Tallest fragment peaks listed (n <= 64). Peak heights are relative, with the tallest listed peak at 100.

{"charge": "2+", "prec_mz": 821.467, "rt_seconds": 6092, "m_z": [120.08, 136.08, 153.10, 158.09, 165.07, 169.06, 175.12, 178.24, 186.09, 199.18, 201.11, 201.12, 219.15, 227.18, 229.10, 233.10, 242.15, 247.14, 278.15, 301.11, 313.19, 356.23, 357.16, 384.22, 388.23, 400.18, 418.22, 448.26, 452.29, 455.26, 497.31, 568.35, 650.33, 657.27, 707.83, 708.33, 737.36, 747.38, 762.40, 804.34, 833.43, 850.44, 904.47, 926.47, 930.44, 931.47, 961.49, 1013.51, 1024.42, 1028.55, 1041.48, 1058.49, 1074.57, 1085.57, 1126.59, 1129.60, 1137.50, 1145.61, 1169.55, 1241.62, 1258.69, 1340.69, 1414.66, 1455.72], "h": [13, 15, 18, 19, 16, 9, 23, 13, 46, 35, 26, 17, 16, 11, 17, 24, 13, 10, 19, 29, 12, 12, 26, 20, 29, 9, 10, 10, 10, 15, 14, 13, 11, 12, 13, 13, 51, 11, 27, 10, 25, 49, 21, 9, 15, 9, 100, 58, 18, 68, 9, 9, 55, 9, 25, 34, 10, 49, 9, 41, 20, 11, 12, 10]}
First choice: GLAAALALGAAGIQMGTR [90%]
Explained intensity: 32%; Bond coverage: 10 of 17; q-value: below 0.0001; Neutral mass: 1640.919 Da
Labelled peaks:
153.10 → b2-H2O
158.09 → y1-NH3
175.12 → y1
242.15 → b3
313.19 → b4
356.23 → a5
384.22 → b5
497.31 → b6
568.35 → b7
762.40 → y7
833.43 → y8
904.47 → y9
961.49 → y10
1074.57 → y11
1145.61 → y12
1258.69 → y13
Probably co-isolated: NADVDLYISFDNVR, 2+, precursor 820.90. Ions: b2 186.09, b3 301.11, y3 388.23, b4 400.18, y5 650.33, y6 737.36, y7 850.44, y8 1013.51, y9 1126.59, y10 1241.62, y11 1340.69, y12 1455.72

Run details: The biological material was derived from Moorella thermoacetica ATCC 39073. Sample details: strain: ATCC 39073. Proteins were proteolysed with trypsin. Fragmentation: HCD; instrument: Orbitrap Fusion Lumos.